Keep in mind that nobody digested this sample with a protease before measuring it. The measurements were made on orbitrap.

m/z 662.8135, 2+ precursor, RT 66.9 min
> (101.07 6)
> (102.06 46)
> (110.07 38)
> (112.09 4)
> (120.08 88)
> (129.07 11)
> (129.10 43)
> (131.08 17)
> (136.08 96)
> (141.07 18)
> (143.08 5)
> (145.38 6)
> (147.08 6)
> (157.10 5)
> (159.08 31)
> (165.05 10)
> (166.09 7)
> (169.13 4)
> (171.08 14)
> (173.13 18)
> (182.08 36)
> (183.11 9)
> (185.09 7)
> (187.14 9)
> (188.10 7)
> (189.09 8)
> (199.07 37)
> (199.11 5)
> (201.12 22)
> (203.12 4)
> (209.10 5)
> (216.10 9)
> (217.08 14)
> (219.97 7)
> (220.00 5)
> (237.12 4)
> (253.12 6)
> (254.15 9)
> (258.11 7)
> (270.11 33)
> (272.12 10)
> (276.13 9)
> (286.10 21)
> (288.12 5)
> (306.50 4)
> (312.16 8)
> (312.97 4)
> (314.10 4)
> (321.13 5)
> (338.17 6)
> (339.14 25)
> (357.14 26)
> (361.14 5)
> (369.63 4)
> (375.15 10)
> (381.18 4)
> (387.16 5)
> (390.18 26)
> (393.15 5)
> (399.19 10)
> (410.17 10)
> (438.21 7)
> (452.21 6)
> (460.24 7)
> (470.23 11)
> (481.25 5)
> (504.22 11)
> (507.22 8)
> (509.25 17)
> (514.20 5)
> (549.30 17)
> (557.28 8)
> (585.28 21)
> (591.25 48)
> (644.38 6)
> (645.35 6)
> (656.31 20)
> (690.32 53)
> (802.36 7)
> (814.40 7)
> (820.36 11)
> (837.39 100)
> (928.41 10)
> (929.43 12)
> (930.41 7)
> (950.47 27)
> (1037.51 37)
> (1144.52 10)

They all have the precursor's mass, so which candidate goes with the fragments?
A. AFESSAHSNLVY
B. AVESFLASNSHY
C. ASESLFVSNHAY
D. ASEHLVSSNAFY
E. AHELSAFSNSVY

ASESLFVSNHAY, choice C.

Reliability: 99%
Marked peaks: y7 = 837.39; imm. Y = 136.08; imm. F = 120.08; y6 = 690.32; y5 = 591.25; imm. E = 102.06; imm. H = 110.07; internal-SE-H2O = 199.07; y9 = 1037.51; y1 = 182.08; b3-H2O = 270.11; b2 = 159.08; y8 = 950.47; y3 = 390.18; b4-H2O = 357.14; internal-SNH = 339.14; internal-SL = 201.12; internal-SL-CO = 173.13; b2-H2O = 141.07; a2 = 131.08; internal-SE = 217.08; b5-H2O = 470.23; y4 = 504.22; y7-NH3 = 820.36; b4 = 375.15; internal-SL-H2O = 183.11; internal-SE-CO = 189.09; internal-VSNH = 438.21; y2 = 253.12; b3 = 288.12; internal-HA = 209.10; internal-SNH-H2O = 321.13